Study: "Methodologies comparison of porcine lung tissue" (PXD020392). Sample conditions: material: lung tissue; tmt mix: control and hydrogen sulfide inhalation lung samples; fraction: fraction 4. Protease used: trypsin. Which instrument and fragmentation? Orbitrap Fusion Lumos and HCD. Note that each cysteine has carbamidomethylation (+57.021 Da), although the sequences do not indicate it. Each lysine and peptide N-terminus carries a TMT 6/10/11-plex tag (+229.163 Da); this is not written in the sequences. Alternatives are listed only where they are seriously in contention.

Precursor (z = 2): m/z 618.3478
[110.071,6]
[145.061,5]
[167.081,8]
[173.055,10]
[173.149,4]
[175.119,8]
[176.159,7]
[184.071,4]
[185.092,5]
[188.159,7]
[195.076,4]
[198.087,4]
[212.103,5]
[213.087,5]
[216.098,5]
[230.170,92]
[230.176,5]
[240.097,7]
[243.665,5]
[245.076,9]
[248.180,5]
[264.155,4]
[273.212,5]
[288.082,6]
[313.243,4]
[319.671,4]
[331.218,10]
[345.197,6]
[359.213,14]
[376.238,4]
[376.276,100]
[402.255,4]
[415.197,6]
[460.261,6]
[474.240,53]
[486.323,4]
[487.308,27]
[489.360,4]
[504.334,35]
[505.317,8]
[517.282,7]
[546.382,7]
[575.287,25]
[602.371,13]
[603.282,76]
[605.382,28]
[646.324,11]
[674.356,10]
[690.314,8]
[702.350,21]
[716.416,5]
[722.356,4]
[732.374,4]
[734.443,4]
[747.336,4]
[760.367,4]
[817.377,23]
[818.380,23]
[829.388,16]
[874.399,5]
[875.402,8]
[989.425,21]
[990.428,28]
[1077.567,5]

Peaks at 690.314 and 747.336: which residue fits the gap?
The step is 57.022; glycine (G) has residue mass 57.021 and matches it.

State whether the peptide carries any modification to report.
No, none to report.

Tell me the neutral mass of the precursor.
A neutral mass of 1234.681 Da follows from (m/z − 1.00728) × 2.

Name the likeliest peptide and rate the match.
DTEDGLK (95%)

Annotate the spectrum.
376.276 y1
489.360 y2
546.382 y3
345.197 b1
575.287 b3
690.314 b4
747.336 b5
230.170 intact tag
Probable co-eluting peptide: EDEVDGDEQTQK, 3+, precursor 617.64. Ions: b2 474.240, y2 504.334, b3 603.282, y3 605.382, b4 702.350, b5 817.377, b6 874.399, b7 989.425